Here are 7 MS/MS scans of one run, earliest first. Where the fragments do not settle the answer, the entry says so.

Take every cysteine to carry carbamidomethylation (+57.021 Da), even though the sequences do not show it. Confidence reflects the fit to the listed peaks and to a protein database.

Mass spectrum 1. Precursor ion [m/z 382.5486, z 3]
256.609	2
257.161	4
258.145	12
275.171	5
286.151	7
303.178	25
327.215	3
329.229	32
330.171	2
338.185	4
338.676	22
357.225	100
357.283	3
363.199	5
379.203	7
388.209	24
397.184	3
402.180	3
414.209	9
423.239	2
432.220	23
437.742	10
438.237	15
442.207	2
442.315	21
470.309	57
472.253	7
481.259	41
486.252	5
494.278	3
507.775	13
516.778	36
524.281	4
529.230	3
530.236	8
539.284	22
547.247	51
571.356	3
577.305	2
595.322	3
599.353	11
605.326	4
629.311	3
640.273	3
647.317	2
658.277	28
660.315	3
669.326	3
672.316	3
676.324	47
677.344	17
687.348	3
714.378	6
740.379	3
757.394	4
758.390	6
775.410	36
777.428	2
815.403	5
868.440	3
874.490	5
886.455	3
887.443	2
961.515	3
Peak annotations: 275.171 y2 +QK, 438.237 y3 +Y, 539.284 y4 +T, 338.676 y5 2+ +H, 775.410 y6 +V, 388.209 y6 2+, 874.490 y7 +V, 437.742 y7 2+, 961.515 y8 +S, 481.259 y8 2+, 516.778 y9 2+ +A, 257.161 y2-H2O, 258.145 y2-NH3, 757.394 y6-H2O, 758.390 y6-NH3, 379.203 y6-H2O 2+, 472.253 y8-H2O 2+, 507.775 y9-H2O 2+, 338.185 int VHT, 402.180 int HTY, 423.239 int SVVH, 530.236 int HTYQ
Shortlist:
1. LASVVHTYQK (99%)
Molecular formula: C52H84N14O15

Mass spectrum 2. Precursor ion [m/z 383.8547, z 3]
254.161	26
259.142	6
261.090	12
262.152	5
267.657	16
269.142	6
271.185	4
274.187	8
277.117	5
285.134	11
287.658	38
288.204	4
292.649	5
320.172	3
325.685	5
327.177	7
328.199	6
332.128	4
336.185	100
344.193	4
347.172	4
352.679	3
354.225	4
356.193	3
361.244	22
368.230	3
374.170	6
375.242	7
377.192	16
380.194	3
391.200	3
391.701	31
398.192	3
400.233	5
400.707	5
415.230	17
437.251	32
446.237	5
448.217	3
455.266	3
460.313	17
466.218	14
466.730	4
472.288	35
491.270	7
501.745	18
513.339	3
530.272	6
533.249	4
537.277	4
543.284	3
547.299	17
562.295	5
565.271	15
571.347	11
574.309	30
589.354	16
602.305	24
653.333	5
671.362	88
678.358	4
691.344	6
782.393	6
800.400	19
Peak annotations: 274.187 y2 +VR, 437.251 y3 +Y, 574.309 y4 +H, 287.658 y4 2+, 671.362 y5 +P, 336.185 y5 2+, 800.400 y6 +E, 400.707 y6 2+, 501.745 y8 2+ +AM, 782.393 y6-H2O, 391.701 y6-H2O 2+, 261.090 int ME, 332.128 int AME
Shortlist:
1. FAMEPHYVR (99%)
Molecular formula: C53H76N14O13S

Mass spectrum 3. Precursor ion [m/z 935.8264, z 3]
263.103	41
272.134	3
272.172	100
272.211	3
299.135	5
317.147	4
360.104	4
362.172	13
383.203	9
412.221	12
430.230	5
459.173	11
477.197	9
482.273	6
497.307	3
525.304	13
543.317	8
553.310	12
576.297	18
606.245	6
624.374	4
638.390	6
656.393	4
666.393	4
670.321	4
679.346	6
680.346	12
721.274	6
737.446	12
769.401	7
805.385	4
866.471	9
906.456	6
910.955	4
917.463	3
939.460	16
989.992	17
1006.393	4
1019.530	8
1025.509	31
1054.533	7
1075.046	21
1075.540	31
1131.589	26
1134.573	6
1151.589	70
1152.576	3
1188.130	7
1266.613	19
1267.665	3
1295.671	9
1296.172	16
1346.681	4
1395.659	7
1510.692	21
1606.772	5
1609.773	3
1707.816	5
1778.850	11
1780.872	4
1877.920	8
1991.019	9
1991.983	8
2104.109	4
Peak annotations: 272.172 y2 +PR, 910.955 y15 2+, 1877.920 y16 +G, 939.460 y16 2+, 989.992 y17 2+ +T, 1025.509 y18 2+ +A, 1075.046 y19 2+ +V, 1131.589 y20 2+ +L, 1188.130 y21 2+ +I, 1295.671 y24 2+ +GGT, 430.230 b5, 543.317 b6 +I, 656.393 b7 +L, 412.221 b5-H2O, 525.304 b6-H2O, 638.390 b7-H2O, 737.446 b8-H2O, 317.147 int TGGT, 1075.540 y19 2+ 13C, 1296.172 y24 2+ 13C
Shortlist:
1. LTGGTILVATGSSPYRPPLYPFEDPR as its M+1 isotope (90%)
Molecular formula: C129H198N32O38

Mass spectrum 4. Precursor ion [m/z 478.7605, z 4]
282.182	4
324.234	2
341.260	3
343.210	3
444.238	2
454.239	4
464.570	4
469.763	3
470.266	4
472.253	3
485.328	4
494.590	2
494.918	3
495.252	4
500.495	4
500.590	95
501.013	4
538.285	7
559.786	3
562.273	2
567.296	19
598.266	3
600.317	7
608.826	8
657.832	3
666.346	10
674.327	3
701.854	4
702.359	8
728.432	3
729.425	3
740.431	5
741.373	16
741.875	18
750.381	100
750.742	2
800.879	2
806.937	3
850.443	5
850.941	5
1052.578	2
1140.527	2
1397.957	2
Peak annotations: 343.210 y3 +APR, 608.826 y11 2+, 666.346 y12 2+ +D, 701.854 y13 2+ +A, 750.381 y14 2+ +P, 806.937 y15 2+ +I, 850.443 y16 2+ +S, 600.317 y11-NH3 2+, 657.832 y12-NH3 2+, 741.373 y14-H2O 2+, 741.875 y14-NH3 2+, 282.182 b3-H2O, 850.941 y16 2+ 13C
Shortlist:
1. LVSIPADVVLAPQVEAPR, carrying a calcium ion in place of two protons (+37.947 Da) at an undetermined site (40%)

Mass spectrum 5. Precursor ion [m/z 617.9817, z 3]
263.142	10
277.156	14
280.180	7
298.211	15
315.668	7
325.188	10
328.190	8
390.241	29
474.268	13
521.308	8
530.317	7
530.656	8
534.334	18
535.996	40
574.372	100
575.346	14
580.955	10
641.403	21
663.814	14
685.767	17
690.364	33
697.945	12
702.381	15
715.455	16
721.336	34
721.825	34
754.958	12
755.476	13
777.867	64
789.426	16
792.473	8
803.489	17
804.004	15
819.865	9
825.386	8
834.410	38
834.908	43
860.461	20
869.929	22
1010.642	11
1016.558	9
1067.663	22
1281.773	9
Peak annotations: 474.268 y4, 702.381 y6 +DI, 663.814 y12 2+, 777.867 y14 2+ +LD, 834.410 y15 2+ +I, 869.929 y16 2+ +A, 298.211 b3 +LAI, 834.908 y15 2+ 13C
Shortlist:
1. LAILDETDSGLDIDALR + a sodium ion in place of a proton (+21.982 Da) (site open) (40%)

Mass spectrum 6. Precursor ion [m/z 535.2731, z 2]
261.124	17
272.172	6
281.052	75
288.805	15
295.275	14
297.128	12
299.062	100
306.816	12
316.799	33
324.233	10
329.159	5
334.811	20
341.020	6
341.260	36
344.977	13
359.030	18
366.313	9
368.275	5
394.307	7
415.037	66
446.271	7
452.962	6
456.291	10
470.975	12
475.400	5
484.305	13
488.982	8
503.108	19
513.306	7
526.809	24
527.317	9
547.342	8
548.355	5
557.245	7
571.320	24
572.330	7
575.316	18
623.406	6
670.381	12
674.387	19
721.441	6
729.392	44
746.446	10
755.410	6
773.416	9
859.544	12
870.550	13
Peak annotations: 297.128 y2 +MF, 557.245 y4 +PY, 513.306 b5, 773.416 b7 +PY, 755.410 b7-H2O
Shortlist:
1. LGTQLPYMF (30%)

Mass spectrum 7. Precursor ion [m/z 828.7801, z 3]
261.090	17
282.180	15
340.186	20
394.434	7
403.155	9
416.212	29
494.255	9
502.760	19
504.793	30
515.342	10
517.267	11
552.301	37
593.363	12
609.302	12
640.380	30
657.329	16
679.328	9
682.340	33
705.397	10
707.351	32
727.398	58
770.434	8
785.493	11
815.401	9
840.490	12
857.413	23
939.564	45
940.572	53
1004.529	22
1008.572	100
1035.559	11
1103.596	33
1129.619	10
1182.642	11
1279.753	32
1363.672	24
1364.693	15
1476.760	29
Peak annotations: 416.212 y4, 517.267 y5 +T, 727.398 y7 +PL, 840.490 y8 +L, 1008.572 y10 +PA, 504.793 y10 2+, 340.186 b3 +LPE, 707.351 b6 +HMV, 1004.529 b9 +PSL, 502.760 b9 2+, 1103.596 b10 +V, 552.301 b10 2+, 1363.672 b12 +ME, 682.340 b12 2+, 1476.760 b13 +L, 1364.693 y13-NH3, 261.090 int ME, 282.180 int LPA, 593.363 int PALPLT, 657.329 int PSLVME
Shortlist:
1. LPEHMVPSLVMELPALPLTPN(+0.98)GK (85%)
Molecular formula: C113H186N26O32S2

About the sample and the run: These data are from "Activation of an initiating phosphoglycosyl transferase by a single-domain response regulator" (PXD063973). Sampled organism(s): Myxococcus xanthus DK 1622. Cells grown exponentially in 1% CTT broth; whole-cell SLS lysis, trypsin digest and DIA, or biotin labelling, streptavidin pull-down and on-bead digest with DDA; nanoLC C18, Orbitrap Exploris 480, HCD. Conditions of this sample: strain: DK1622 background; material: cells. Digested with trypsin. Mass spectrometer: Orbitrap Exploris 480. Fragmentation method: HCD.